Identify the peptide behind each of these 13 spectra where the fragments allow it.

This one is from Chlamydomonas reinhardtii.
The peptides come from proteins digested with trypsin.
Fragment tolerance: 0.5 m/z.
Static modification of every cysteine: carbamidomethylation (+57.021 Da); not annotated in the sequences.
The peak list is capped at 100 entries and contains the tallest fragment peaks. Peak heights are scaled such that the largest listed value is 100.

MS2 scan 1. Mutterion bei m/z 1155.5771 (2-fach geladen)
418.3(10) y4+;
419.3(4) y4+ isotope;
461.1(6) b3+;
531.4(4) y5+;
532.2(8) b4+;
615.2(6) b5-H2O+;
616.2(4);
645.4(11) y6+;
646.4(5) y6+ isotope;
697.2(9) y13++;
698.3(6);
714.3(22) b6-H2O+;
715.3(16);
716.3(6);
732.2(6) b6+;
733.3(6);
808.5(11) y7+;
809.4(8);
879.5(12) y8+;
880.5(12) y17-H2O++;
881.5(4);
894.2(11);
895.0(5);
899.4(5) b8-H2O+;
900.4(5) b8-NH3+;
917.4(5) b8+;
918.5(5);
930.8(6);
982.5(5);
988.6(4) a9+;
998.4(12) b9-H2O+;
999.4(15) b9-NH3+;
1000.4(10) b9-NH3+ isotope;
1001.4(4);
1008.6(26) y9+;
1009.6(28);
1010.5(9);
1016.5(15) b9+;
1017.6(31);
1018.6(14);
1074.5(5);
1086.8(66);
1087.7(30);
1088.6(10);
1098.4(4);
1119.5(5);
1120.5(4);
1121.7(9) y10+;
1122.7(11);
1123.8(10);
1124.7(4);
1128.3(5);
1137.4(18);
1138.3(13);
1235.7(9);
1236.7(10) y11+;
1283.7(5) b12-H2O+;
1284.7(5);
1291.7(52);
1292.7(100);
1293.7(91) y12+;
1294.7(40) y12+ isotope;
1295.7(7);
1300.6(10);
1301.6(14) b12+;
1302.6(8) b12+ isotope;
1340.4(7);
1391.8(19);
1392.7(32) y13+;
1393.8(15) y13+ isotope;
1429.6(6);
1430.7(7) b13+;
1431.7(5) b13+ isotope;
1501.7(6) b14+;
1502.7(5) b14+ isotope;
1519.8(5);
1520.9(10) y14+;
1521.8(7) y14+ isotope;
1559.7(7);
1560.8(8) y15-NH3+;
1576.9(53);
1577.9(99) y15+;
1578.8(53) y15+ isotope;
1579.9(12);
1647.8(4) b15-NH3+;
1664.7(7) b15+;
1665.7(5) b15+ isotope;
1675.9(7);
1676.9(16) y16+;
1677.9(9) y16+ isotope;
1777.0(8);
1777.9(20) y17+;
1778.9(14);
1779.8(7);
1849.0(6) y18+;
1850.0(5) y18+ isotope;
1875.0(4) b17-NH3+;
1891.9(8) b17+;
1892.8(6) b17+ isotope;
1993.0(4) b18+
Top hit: NCWATVGQVGN[Deamidated]IEAYNLTIGK picked at isotope +1 (probable, 85%)
PTMs: deamidation on N11
Source protein: Large ribosomal subunit protein uL2c (rpl2, Q8HTL2)
Observed mass: 2309.140 Da (M+1 peak)

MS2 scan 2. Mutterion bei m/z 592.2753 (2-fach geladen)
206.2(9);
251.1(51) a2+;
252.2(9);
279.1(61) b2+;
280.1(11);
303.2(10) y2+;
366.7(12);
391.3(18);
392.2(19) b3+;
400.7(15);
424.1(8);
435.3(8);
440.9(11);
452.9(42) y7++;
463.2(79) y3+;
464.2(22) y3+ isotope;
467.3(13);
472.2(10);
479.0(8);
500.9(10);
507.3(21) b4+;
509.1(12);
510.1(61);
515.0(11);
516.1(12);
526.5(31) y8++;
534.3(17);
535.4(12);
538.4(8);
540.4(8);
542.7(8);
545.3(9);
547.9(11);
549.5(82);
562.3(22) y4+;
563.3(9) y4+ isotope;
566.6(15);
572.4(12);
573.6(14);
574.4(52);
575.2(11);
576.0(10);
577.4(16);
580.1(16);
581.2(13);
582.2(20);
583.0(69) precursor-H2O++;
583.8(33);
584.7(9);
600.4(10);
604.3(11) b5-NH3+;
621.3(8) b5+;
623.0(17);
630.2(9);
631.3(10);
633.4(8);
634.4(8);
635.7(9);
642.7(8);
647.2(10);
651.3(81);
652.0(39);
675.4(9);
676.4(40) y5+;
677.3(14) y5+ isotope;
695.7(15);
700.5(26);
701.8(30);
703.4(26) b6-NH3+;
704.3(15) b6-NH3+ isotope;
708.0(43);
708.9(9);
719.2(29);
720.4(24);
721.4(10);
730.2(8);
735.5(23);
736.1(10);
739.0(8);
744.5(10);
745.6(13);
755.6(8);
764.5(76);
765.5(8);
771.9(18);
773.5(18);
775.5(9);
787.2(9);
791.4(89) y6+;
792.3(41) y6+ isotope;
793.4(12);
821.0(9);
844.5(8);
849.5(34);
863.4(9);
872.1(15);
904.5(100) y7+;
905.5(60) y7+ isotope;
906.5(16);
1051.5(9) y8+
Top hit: MFIDNVCQR picked at isotope +1 (secure, 99%)
PTMs: only the fixed ones
Source protein: C-type lectin domain-containing protein (CHLRE_03g155750v5, A0A2K3DW02)
Observed mass: 1182.536 Da (M+1 peak)

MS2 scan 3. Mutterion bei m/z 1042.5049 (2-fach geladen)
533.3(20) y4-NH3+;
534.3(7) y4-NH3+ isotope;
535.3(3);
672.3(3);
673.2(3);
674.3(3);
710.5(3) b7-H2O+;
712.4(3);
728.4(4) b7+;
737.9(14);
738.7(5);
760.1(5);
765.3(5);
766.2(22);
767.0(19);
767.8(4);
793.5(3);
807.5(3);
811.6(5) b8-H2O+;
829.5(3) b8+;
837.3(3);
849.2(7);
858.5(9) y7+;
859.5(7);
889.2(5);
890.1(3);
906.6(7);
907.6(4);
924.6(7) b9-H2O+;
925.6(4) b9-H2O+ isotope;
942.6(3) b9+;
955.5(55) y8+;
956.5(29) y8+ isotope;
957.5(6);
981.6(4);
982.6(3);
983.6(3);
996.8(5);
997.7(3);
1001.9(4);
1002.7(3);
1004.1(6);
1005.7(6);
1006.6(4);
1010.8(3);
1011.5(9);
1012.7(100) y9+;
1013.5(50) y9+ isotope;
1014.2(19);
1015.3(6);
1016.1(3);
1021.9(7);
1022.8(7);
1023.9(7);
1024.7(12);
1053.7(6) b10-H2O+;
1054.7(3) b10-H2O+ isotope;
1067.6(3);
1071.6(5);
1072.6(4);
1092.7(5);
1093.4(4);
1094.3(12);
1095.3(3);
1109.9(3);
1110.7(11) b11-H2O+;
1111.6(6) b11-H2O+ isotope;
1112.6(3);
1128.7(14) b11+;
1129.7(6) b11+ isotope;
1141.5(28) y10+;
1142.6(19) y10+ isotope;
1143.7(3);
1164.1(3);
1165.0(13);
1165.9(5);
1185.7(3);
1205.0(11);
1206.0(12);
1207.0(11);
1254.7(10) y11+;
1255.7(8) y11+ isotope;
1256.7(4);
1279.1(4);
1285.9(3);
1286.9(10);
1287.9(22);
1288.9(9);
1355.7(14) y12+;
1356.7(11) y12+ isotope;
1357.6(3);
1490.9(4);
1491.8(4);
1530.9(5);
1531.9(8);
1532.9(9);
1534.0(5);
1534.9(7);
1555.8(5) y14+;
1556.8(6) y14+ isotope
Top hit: GEEIVSLTIEGPPPNEDMR picked at isotope +1 (secure, 99%)
PTMs: none
Source protein: Sm protein B (CHLRE_14g611150v5, A0A2K3CX88)
Observed mass: 2082.995 Da (M+1 peak)

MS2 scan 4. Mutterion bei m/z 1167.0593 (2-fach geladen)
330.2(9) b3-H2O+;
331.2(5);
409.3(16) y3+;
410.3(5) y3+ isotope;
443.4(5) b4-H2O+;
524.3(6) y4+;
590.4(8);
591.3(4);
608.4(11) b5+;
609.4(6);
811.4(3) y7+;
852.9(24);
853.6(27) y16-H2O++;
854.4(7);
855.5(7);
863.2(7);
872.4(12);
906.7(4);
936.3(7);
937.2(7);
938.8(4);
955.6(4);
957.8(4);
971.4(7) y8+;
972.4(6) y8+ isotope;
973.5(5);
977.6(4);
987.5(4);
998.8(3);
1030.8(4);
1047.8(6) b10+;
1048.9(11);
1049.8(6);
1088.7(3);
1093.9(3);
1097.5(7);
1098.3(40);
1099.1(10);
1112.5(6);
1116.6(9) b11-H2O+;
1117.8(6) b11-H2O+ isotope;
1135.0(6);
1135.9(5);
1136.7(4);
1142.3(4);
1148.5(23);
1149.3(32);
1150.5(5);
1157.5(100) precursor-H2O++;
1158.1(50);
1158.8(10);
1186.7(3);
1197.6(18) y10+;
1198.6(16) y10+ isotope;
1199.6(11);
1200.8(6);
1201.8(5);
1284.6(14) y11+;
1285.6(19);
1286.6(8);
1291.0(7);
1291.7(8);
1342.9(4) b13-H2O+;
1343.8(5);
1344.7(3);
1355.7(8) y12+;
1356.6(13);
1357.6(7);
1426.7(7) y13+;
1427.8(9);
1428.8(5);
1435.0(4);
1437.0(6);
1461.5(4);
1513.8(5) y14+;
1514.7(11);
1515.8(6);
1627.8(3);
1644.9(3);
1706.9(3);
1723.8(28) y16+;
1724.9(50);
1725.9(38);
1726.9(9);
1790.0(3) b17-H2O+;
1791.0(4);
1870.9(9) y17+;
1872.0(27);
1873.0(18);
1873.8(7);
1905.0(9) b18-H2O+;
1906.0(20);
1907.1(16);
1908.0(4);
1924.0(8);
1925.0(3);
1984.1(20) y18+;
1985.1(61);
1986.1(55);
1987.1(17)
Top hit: HPLIFPLSAASPECSAEDAYR picked at isotope +2 (secure, 99%)
PTMs: only the fixed ones
Source protein: Uncharacterized protein (CHLRE_06g251400v5, A8HYN3)
Observed mass: 2332.104 Da (M+2 peak)

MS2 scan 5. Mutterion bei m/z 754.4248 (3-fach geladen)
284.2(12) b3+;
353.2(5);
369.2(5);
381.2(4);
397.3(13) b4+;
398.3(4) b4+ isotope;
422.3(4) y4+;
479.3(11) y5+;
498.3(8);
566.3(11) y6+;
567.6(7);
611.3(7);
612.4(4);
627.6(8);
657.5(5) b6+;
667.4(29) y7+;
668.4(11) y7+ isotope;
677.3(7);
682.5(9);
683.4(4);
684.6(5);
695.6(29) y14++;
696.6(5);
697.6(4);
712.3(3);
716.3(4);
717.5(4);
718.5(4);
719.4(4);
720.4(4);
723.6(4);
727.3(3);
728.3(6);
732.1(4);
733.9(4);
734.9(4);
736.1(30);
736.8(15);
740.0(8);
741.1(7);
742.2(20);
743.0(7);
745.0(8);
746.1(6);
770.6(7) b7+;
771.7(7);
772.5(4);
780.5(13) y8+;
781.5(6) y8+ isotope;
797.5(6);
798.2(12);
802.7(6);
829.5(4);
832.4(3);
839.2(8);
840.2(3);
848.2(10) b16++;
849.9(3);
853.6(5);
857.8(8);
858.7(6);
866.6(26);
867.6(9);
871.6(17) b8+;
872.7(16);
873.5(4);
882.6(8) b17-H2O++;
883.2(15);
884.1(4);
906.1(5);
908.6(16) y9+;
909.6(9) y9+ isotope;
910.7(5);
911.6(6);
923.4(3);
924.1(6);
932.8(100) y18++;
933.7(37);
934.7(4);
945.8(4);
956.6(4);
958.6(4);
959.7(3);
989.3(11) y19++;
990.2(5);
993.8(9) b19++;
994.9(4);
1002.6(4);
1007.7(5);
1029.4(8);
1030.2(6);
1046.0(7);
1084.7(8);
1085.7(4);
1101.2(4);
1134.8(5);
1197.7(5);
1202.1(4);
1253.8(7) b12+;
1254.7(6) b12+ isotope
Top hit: GLLLPYLTGPEVVQITSGFAGK picked at isotope +1 (secure, 99%)
PTMs: none
Source protein: Protein kinase domain-containing protein (CHLRE_04g231418v5, A8JIB5)
Observed mass: 2260.253 Da (M+1 peak)

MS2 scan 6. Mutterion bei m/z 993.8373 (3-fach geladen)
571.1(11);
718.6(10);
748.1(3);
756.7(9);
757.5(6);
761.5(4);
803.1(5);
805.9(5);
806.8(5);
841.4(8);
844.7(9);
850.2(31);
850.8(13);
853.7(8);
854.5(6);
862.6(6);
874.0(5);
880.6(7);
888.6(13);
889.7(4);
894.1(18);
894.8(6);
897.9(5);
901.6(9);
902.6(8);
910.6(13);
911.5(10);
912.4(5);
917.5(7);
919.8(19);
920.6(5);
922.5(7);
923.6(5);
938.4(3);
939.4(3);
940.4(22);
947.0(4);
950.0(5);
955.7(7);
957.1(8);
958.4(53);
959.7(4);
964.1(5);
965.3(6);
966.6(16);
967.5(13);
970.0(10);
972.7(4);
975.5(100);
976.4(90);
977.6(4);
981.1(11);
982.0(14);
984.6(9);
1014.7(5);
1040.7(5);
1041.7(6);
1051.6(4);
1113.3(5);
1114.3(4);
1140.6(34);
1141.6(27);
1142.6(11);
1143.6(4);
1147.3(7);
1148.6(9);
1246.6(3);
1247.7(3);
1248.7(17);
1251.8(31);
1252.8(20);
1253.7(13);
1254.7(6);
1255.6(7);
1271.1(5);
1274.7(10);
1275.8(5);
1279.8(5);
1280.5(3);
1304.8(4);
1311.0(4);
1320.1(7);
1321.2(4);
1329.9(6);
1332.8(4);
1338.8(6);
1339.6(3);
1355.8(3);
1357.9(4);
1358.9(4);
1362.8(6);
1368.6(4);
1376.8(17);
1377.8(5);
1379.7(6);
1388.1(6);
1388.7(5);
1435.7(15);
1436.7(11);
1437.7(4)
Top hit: unidentified
Observed mass: 2978.490 Da

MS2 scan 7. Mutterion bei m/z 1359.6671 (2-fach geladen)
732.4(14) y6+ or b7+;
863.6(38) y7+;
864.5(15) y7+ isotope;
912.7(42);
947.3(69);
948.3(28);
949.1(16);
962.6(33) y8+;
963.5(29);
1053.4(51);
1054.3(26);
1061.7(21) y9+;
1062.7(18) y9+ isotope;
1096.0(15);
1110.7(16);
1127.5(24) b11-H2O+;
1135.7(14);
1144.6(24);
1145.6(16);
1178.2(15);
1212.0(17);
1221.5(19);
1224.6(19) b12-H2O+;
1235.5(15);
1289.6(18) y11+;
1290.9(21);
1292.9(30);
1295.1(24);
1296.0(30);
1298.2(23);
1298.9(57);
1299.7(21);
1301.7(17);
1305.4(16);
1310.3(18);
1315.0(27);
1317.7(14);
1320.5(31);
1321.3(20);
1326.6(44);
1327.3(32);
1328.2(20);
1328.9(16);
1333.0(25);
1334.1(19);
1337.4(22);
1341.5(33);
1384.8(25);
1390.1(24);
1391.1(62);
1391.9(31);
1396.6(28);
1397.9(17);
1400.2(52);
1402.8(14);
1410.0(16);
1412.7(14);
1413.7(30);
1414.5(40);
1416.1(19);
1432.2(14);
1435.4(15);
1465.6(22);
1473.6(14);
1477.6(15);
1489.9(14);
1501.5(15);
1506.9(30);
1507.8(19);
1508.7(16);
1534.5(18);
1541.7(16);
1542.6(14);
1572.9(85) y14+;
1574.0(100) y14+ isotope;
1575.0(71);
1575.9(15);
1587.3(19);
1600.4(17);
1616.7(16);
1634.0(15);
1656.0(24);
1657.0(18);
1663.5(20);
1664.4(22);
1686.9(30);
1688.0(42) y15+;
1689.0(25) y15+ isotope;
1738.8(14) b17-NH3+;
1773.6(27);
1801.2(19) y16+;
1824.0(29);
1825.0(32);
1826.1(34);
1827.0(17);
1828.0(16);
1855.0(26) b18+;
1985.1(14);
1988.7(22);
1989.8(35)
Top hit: CGLQTGDANLN[Deamidated]PDADIVVMTTEILR picked at isotope +1 (outside chance, 35%) / CGLQTGDANLNPDADIVVMTTEILR picked at isotope +2 (outside chance, 30%)
Deamidation and a 13C precursor both add about 1 Da.
Observed mass: 2717.320 Da (M+1 peak)

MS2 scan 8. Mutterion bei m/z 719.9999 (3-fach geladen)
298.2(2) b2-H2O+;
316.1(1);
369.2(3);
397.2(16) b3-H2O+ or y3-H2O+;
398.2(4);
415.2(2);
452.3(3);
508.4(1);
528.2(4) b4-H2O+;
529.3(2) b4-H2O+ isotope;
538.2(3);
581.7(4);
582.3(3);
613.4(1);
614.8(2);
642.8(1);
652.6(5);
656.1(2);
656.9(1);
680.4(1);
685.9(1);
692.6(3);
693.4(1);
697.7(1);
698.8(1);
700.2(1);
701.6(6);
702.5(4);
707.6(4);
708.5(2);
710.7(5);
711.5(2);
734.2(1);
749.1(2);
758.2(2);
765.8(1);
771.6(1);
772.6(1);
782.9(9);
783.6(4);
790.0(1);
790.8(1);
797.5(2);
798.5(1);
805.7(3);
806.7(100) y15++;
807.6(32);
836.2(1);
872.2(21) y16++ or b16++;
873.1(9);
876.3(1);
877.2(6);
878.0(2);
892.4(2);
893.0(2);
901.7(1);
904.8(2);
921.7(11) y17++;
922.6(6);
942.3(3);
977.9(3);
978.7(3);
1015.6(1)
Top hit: EWVMPDDGVLPEGSMVMHK picked at isotope +1 (probable, 90%)
PTMs: none
Source protein: Uncharacterized protein (CHLRE_07g319300v5, A0A2K3DIY0)
Observed mass: 2156.978 Da (M+1 peak)

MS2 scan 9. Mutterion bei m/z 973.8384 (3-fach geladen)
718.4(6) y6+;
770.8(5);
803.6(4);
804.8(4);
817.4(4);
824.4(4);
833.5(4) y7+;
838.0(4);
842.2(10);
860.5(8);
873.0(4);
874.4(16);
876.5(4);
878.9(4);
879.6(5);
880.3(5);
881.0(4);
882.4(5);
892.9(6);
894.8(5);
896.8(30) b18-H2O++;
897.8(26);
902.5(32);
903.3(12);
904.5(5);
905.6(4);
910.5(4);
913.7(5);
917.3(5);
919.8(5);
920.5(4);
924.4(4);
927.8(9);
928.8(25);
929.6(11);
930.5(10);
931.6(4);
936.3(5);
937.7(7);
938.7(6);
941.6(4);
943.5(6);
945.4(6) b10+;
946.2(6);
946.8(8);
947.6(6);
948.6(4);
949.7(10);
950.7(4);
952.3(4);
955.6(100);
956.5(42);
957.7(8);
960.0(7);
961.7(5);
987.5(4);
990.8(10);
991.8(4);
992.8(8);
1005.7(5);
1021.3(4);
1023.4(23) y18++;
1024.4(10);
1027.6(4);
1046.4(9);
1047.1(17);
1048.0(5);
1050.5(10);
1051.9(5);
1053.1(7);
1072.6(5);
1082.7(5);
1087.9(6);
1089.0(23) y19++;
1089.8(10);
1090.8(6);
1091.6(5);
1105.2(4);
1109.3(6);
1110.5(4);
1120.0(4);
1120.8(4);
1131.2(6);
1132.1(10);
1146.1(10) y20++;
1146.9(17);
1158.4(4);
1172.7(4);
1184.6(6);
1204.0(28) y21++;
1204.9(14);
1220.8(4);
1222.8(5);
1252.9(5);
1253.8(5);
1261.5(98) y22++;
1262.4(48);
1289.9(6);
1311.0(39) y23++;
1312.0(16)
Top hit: LGGAVDDDMANLLVAQLLYLDSVDNKR picked at isotope +1 (probable, 95%)
PTMs: none
Source protein: ATP-dependent Clp protease proteolytic subunit (CHLRE_12g486100v5, A8IL21)
Observed mass: 2918.493 Da (M+1 peak)

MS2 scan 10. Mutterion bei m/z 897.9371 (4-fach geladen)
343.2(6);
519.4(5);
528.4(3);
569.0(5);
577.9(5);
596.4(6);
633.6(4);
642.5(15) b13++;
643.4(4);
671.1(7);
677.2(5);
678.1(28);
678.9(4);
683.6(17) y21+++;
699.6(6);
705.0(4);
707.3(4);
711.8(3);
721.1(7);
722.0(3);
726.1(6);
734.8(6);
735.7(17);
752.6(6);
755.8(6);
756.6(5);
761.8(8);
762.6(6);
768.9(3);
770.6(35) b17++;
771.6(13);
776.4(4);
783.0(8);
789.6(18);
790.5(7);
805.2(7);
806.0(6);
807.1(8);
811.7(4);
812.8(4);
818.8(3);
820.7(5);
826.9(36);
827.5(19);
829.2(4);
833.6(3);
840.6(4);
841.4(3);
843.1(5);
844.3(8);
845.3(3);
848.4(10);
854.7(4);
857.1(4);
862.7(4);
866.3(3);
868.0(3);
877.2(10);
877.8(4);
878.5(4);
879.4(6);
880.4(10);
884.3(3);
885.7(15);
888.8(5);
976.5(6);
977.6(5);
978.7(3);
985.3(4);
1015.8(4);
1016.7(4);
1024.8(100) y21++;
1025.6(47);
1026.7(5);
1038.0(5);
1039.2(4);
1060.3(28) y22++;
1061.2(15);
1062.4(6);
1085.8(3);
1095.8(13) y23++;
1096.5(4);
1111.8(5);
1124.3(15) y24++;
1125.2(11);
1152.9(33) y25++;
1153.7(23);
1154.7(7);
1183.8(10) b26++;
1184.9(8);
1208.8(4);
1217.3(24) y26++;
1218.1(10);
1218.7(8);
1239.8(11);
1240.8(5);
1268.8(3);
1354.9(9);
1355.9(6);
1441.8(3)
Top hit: VRPGSAGDLTTVEGGAAPATDATAAQQHPGGSHDTASK picked at isotope +2 (favoured, 80%)
Observed mass: 3587.719 Da (M+2 peak)

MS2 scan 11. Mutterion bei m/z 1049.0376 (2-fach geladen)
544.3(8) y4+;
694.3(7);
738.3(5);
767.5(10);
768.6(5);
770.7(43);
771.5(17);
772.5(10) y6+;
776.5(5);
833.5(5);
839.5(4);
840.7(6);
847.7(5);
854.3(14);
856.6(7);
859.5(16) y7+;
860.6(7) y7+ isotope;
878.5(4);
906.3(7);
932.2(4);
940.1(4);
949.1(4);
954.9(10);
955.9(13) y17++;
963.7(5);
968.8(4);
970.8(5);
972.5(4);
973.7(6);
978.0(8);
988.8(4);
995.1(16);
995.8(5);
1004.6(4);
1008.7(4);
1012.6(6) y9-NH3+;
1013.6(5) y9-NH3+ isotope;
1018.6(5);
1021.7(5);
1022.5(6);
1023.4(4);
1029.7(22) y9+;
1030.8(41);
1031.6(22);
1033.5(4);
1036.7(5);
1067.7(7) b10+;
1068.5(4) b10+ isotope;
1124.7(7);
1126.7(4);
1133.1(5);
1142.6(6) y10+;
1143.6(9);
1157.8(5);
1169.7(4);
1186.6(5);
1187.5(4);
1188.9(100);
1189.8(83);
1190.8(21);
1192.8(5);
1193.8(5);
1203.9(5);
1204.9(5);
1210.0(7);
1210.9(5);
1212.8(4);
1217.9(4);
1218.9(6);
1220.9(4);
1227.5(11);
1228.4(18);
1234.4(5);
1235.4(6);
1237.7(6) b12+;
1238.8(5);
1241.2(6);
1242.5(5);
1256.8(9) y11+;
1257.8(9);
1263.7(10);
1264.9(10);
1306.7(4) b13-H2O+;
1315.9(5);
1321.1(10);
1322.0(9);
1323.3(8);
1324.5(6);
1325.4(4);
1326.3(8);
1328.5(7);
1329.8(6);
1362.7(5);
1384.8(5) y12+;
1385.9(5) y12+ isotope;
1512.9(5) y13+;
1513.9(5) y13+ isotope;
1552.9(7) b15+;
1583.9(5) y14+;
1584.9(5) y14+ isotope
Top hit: DAVVQAQQNLGLSDISFYK picked at isotope +1 (secure, 99%)
PTMs: none
Observed mass: 2096.061 Da (M+1 peak)

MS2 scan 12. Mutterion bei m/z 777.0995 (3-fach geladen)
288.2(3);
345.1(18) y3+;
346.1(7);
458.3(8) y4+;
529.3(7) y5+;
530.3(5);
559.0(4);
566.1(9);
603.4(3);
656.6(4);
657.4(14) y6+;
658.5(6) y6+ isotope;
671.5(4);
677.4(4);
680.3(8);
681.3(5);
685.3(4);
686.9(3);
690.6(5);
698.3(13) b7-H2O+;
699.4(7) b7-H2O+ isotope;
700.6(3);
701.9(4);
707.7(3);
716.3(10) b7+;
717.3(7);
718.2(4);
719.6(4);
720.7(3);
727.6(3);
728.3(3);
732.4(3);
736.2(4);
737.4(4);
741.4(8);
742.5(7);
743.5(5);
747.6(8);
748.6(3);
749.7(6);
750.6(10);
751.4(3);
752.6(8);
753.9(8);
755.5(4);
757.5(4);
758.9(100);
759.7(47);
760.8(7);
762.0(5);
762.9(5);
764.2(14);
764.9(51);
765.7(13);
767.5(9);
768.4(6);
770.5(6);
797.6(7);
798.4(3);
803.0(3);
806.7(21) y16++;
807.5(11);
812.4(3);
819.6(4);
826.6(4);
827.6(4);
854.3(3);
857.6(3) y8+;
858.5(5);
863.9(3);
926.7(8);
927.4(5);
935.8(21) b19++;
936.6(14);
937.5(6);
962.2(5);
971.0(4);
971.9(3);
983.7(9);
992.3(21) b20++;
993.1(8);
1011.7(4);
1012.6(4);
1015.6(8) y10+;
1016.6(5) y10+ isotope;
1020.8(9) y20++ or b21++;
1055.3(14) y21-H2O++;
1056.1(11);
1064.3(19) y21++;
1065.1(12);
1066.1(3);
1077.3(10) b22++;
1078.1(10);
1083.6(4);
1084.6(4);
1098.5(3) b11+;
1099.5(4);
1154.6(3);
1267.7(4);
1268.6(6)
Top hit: TVSVDTLPLGDLTGTSLQALGIR picked at isotope +2 (secure, 99%)
PTMs: none
Source protein: WSC domain-containing protein (CHLRE_04g222402v5, A0A2K3DUC6)
Observed mass: 2328.277 Da (M+2 peak)

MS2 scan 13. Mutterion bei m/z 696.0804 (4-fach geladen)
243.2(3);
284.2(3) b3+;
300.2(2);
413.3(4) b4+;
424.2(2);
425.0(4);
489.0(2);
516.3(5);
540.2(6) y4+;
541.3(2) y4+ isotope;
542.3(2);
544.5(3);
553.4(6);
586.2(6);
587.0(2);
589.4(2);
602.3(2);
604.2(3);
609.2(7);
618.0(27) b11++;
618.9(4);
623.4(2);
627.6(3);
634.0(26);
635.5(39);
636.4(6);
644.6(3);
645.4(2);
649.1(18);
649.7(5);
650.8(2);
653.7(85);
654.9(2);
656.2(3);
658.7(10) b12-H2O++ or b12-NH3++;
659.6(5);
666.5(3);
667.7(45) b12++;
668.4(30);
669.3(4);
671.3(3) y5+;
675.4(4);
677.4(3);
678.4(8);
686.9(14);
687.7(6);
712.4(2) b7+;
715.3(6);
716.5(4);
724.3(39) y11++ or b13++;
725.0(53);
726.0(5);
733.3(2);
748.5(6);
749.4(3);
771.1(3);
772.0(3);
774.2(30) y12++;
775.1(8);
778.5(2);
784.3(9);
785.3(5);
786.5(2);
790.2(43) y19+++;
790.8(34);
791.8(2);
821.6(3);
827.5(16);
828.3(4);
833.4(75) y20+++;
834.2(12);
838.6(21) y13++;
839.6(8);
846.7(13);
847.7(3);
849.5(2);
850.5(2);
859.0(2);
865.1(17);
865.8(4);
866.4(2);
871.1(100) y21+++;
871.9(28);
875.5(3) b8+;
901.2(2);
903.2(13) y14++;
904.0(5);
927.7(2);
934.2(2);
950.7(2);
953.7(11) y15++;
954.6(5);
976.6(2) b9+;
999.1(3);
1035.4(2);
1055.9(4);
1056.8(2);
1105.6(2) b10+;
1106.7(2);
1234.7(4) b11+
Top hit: GILEGNKYTEEVIYKEENMDYDK picked at isotope +1 (secure, 98%)
PTMs: none
Observed mass: 2780.292 Da (M+1 peak)